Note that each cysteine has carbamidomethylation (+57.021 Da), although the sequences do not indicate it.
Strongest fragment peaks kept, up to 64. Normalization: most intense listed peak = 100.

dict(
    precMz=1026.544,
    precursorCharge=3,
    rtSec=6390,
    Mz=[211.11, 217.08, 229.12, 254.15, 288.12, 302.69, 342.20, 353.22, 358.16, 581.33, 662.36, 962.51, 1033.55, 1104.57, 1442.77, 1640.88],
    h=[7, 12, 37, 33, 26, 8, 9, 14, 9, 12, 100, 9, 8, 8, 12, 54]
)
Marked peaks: y6 662.36 | y9 +GKD 962.51 | y11 +AA 1104.57 | y14 +PLQ 1442.77 | y16 +PT 1640.88 | b2 +EV 229.12 | b3 +L 342.20 | b2-H2O 211.11 | int SE 217.08 | int PGV 254.15 | int SEA 288.12 | int PGVV 353.22 | int PGVVLD 581.33
ID: EVLSEAPGVVLDEVPTPLQAAGKDPSFVGR
Posterior probability: 90%
Other candidates: n/a
Modified residues: none
Molecular formula: C137H221N35O45
Bonds covered: 7 of 29
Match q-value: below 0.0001
Precursor neutral mass: 3076.610 Da
Order not fixed by the main ion series: E1-V2, S4-V14, P15-T16, P17-Q19, G22-D24, P25-R30

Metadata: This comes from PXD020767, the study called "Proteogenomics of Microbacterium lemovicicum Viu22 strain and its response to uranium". This sample is of Microbacterium sp. LEw-1055 origin. Conditions of this sample: strain: Viu22. Proteolytic enzyme: trypsin. Data acquired on Q Exactive HF.